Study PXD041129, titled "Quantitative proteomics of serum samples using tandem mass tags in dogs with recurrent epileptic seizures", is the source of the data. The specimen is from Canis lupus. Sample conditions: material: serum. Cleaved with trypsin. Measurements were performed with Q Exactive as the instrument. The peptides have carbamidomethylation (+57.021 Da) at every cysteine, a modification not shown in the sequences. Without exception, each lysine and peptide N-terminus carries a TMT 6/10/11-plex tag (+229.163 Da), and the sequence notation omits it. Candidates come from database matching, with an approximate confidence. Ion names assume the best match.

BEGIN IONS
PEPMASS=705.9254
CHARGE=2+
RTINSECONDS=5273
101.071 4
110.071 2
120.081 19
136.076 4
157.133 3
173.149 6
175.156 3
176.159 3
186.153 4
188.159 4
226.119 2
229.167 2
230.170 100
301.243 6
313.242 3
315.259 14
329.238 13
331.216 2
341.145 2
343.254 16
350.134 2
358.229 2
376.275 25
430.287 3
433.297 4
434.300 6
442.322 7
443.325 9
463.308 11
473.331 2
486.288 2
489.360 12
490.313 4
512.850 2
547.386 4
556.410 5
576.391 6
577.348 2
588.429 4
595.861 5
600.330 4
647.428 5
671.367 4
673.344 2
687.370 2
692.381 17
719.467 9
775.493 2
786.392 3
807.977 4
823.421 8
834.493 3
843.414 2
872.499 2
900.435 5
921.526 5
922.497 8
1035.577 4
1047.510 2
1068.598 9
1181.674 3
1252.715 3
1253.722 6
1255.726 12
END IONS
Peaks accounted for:
m/z 376.275: y1
m/z 489.360: y2
m/z 588.429: y3
m/z 719.467: y4
m/z 834.493: y5
m/z 921.526: y6
m/z 1068.598: y7
m/z 343.254: b1
m/z 577.348: b3
m/z 692.381: b4
m/z 823.421: b5
m/z 922.497: b6
m/z 1035.577: b7
m/z 315.259: a1
m/z 350.134: int. FSD
m/z 120.081: Imm-F
m/z 230.170: cleaved tag
Peptide matches: {"IFSDMVLK": "very high, 99%"}
Modifications: only the fixed ones | Elemental formula: C60[13C]8H113N11[15N]2O16S | Calculated monoisotopic mass: 1409.8358 Da | Precursor mass error: +0.3 ppm | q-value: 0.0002 | Precursor neutral mass: 1409.836 Da | Order not fixed by the main ion series: none